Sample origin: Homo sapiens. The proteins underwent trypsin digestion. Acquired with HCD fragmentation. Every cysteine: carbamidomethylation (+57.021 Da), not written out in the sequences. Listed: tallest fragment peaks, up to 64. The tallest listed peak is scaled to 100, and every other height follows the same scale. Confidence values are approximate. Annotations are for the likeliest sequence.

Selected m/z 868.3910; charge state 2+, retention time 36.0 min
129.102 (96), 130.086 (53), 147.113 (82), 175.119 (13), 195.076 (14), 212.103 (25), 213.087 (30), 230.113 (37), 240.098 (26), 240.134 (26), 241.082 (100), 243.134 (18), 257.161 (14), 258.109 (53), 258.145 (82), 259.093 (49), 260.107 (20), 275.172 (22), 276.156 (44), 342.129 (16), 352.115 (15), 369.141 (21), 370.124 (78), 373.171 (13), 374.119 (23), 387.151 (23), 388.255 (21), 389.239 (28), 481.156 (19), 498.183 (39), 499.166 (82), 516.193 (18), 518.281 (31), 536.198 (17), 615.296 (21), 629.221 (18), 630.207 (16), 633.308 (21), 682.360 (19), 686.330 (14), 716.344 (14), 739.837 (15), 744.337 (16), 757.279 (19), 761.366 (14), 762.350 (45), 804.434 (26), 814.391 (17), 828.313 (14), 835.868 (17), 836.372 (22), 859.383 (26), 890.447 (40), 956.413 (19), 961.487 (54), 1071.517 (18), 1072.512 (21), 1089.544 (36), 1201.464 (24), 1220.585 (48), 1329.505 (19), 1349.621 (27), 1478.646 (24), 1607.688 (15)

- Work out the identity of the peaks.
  [(147.113, "y1"), (276.156, "y2"), (389.239, "y3"), (518.281, "y4"), (633.308, "y5"), (762.350, "y6"), (890.447, "y7"), (961.487, "y8"), (1089.544, "y9"), (1220.585, "y10"), (1349.621, "y11"), (739.837, "y12^2"), (258.109, "b2"), (387.151, "b3"), (516.193, "b4"), (129.102, "y1-18"), (130.086, "y1-17"), (258.145, "y2-18"), (615.296, "y5-18"), (744.337, "y6-18"), (1072.512, "y9-17"), (240.098, "b2-18"), (241.082, "b2-17"), (369.141, "b3-18"), (370.124, "b3-17"), (498.183, "b4-18"), (499.166, "b4-17"), (629.221, "b5-18"), (630.207, "b5-17"), (757.279, "b6-18"), (828.313, "b7-18"), (956.413, "b8-18"), (1201.464, "b10-17"), (230.113, "a2"), (859.383, "precursor-18^2"), (243.134, "internal EL"), (259.093, "internal EE"), (260.107, "internal MQ"), (373.171, "internal KED"), (374.119, "internal EDE")]

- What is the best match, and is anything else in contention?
  QEEEMQAKEDELQ[Deamidated]K (confidence 0.99)

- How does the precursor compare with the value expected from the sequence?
  Theory gives m/z 868.3882; the error is then +3.2 ppm.

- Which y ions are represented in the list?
  y1, y2, y3, y4, y5, y6, y7, y8, y9, y10, y11 and y12.

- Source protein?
  Myosin-11 (MYH11, P35749), residues 850 to 863.